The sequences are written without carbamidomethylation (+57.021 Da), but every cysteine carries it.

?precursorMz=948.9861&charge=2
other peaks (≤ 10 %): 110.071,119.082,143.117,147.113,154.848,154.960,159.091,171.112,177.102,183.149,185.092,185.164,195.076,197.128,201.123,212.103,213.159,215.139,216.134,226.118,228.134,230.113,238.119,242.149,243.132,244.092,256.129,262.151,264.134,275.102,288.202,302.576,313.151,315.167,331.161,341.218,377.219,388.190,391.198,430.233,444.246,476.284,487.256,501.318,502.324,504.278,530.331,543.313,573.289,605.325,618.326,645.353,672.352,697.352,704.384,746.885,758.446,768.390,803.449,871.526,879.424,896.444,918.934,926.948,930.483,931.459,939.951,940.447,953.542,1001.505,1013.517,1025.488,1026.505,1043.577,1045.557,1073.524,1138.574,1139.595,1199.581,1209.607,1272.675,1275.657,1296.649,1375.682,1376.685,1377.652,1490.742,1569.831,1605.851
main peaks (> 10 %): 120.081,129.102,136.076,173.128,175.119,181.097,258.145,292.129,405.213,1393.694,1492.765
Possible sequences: {"YQIVPSALEQYETSLR": 0.99}
Chemical formula: C85H133N21O28 | Precursor error: -2.8 ppm | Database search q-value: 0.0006 | Order not shown by the fragments: Y1-Q2, T13-S14
Explained peaks: [(292.129, "b2"), (1393.694, "y12"), (405.213, "b3"), (136.076, "Y immonium"), (173.128, "int. SL-CO"), (1492.765, "y13"), (175.119, "y1"), (201.123, "int. SL"), (275.102, "b2-NH3"), (697.352, "y12++"), (243.132, "int. LE"), (1605.851, "y14"), (476.284, "y4"), (896.444, "y7"), (1138.574, "y9"), (1025.488, "y8"), (242.149, "int. QI"), (1296.649, "y11"), (377.219, "a3"), (341.218, "int. QIV"), (504.278, "b4"), (1376.685, "y12-H2O isotope"), (197.128, "int. VP"), (1375.682, "y12-H2O"), (1209.607, "y10"), (215.139, "int. LE-CO"), (185.164, "int. IV-CO"), (768.390, "y6"), (213.159, "int. IV"), (264.134, "a2"), (487.256, "b4-NH3"), (388.190, "b3-NH3"), (605.325, "y5"), (746.885, "y13++"), (238.119, "int. PSA-H2O"), (879.424, "y7-NH3"), (185.092, "int. PS"), (256.129, "int. PSA"), (288.202, "y2")]

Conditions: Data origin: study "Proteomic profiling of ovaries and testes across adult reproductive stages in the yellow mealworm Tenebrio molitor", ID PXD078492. Sample source (organism): Tenebrio molitor. Experimental condition: material: ovary; time: 1 days post-eclosion. Digestion protease: trypsin. Acquisition: HCD on Q Exactive HF.